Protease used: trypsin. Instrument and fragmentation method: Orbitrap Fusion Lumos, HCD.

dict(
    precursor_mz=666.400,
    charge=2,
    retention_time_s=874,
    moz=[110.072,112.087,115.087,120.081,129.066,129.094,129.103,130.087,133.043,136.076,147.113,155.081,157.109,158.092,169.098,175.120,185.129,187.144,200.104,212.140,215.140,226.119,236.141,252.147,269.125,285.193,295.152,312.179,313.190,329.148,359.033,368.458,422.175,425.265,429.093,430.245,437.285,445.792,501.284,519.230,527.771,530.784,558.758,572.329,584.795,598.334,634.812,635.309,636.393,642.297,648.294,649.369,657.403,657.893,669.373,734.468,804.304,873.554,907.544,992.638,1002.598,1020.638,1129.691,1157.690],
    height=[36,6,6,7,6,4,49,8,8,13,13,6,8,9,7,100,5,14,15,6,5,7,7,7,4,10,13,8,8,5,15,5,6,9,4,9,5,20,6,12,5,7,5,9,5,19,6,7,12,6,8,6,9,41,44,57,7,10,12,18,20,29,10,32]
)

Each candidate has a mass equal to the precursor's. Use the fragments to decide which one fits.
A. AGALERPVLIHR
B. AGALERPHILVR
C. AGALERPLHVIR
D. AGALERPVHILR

Option: A; peptide: AGALERPVLIHR. How many b and y ions match? 12 for A, 8 for B, 8 for C and 8 for D.

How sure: 0.99
Peak annotations: 110.072 -> Imm-H, 112.087 -> Imm-R-17, 129.066 -> b2, 157.109 -> y1-18, 158.092 -> y1-17, 175.120 -> y1, 185.129 -> AL internal, 200.104 -> b3, 285.193 -> a4, 295.152 -> y2-17, 312.179 -> y2, 313.190 -> b4, 425.265 -> y3, 437.285 -> y7-17^2+, 445.792 -> y7^2+, 598.334 -> b6, 657.403 -> precursor-18^2+, 657.893 -> precursor-17^2+, 734.468 -> y6, 873.554 -> y7-17, 907.544 -> b9, 992.638 -> a10, 1002.598 -> b10-18, 1020.638 -> b10, 1129.691 -> a11, 1157.690 -> b11